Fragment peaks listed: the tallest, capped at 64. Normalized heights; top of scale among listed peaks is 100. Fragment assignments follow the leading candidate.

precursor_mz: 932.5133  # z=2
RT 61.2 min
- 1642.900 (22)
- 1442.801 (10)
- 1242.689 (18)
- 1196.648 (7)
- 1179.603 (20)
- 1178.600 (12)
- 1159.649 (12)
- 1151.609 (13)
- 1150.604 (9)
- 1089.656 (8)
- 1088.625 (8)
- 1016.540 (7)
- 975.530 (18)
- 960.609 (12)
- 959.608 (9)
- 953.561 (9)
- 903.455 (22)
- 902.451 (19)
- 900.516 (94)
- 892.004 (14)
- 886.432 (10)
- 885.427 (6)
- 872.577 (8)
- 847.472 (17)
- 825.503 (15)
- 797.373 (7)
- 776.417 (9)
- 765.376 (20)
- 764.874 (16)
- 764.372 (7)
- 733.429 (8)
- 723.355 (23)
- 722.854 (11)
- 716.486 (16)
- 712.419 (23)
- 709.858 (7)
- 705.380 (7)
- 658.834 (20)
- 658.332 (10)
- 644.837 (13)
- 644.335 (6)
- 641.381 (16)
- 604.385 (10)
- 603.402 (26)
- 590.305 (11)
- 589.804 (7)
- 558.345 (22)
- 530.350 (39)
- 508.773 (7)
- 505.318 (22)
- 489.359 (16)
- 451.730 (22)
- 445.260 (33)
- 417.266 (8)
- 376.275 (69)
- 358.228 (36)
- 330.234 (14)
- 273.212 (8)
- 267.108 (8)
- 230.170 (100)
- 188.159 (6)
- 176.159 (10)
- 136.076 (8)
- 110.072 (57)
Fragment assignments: {"y1": 376.275, "y2": 505.318, "y3": 604.385, "y4": 733.429, "y5": 847.472, "y6": 975.530, "y8": 1159.649, "b1": 358.228, "b2": 445.260, "b3": 558.345, "b4": 705.380, "b5": 776.417, "y9-64": 1242.689, "y9-18(2+)": 644.837, "y11-64": 1442.801, "b4-64": 641.381, "b5-64": 712.419, "b6-64": 825.503, "b7-64": 953.561, "b9-64": 1196.648, "a1": 330.234, "a2": 417.266, "a3": 530.350, "precursor-64(2+)": 900.516, "intact tag": 230.170}
Interpretation: (tmt)-QSIM(ox)AIQNEVEK(tmt) (confidence 99%)
Elemental formula: C74[13C]8H140N18[15N]2O26S
Cleavages seen: 11 of 11
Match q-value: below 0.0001
Source protein: F-actin cross-linking protein (ACTN2, F6R1M6)
Probable co-eluting peptide: (tmt)-TREGNDLYHEM(ox)IESGVINLK(tmt) (3+, m/z 931.49): y2 489.359, y3 603.402, y4 716.486, y6 872.577, b6 902.451, y7 959.608, b8 1178.600

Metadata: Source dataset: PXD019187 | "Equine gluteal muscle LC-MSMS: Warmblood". The material is from Equus caballus. Sample conditions: strain: Warmblood; material: gluteus medius muscle; mixed groups: myofibrillar myopathy and control horses in one TMT10 set; extract: RIPA buffer protein extract, tryptic peptides. Digest: trypsin. The instrument was Q Exactive HF.